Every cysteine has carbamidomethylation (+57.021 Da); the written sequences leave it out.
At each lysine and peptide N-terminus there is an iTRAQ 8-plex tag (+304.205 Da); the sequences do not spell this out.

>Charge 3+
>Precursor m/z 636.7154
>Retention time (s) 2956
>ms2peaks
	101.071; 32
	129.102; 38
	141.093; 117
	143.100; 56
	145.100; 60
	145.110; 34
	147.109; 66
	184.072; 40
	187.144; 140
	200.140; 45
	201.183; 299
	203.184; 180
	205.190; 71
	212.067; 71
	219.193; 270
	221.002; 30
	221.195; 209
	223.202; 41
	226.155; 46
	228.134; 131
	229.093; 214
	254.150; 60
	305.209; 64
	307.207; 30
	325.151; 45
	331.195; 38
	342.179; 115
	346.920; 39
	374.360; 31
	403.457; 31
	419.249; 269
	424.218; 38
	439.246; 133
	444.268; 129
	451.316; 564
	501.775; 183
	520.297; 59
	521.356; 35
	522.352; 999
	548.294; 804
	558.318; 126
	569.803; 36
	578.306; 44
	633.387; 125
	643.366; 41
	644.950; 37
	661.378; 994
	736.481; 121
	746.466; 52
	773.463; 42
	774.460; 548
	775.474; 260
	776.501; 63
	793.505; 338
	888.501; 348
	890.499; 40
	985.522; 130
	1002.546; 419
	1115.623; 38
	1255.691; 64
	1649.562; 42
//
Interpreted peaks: 451.316 -> y_1 +K, 522.352 -> y_2 +A, 736.481 -> y_4 +TI, 793.505 -> y_5 +G, 419.249 -> b_1 +N, 548.294 -> b_2 +E, 661.378 -> b_3 +L, 774.460 -> b_4 +I, 888.501 -> b_5 +N, 1002.546 -> b_6 +N, 1115.623 -> b_7 +L, 643.366 -> b_3-H2O, 985.522 -> b_6-NH3, 1255.691 -> b_9-H2O, 520.297 -> a_2, 633.387 -> a_3, 746.466 -> a_4, 200.140 -> int(IN-CO), 228.134 -> int(IN), 229.093 -> int(NN), 305.209 -> intact tag
Proposed peptides:
1. NELINNLGTIAK: 0.99
Mods: only the fixed ones
Formula: C70[13C]14H146N22[15N]2O25
Calculated mass: 1907.1301 Da
Precursor mass error: -3.0 ppm
Cleavages seen: 10 of 11
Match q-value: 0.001
Neutral mass: 1907.124 Da
Stretches of unproven order: T9-I10

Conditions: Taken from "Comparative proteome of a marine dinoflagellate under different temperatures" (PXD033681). The sample material stems from Prorocentrum donghaiense. The study asks how temperature changes the proteome of the marine dinoflagellate Prorocentrum donghaiense. Cultures were acclimated semi-continuously at 19, 22, 25 and 28 °C, and two biological replicates per temperature were combined in one iTRAQ 8-plex set that was fractionated before LC-MS/MS. Experimental condition: material: cells; medium: K medium in filtered seawater (30 psu); itraq mix: 19, 22, 25 and 28 °C, two biological replicates each. Protein cleavage by trypsin. The spectra come from Q Exactive, and fragmentation was by HCD.